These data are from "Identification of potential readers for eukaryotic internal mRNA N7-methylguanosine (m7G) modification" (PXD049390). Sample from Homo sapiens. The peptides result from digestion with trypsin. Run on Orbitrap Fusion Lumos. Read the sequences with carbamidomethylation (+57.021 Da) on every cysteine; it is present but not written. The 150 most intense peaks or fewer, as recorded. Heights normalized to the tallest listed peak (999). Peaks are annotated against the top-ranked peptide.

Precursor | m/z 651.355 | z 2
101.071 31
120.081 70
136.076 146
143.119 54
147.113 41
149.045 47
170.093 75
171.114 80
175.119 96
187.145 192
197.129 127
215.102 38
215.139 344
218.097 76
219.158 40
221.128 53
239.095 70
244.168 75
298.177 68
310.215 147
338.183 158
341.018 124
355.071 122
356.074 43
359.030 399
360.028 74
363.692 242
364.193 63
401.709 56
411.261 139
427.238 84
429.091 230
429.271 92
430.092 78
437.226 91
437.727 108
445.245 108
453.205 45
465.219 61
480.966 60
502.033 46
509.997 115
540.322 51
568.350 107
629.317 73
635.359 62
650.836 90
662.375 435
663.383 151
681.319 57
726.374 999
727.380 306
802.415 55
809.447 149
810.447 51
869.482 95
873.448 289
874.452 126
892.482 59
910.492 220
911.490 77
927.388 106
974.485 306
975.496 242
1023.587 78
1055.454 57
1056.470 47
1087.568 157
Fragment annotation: 175.119 y1 +R, 629.317 y5, 726.374 y6 +P, 363.692 y6 2+, 873.448 y7 +F, 437.226 y7 2+, 974.485 y8 +T, 1087.568 y9 +I, 215.139 b2 +LT, 429.271 b4 +IT, 662.375 y6-CH4SO, 809.447 y7-CH4SO, 910.492 y8-CH4SO, 197.129 b2-H2O, 310.215 b3-H2O, 411.261 b4-H2O, 187.145 a2, 120.081 immonium F, 364.193 y6 2+ iso1, 663.383 y6-CH4SO iso1, 727.380 y6 iso1, 810.447 y7-CH4SO iso1, 874.452 y7 iso1, 911.490 y8-CH4SO iso1, 975.496 y8 iso1
Putative peptide: LTITFPAM(ox)VHR, almost certain, 98%
Elemental formula: C59H96N16O15S | Monoisotopic mass: 1300.6962 Da | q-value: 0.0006 | Species: Homo sapiens | Measured neutral mass: 1300.695 Da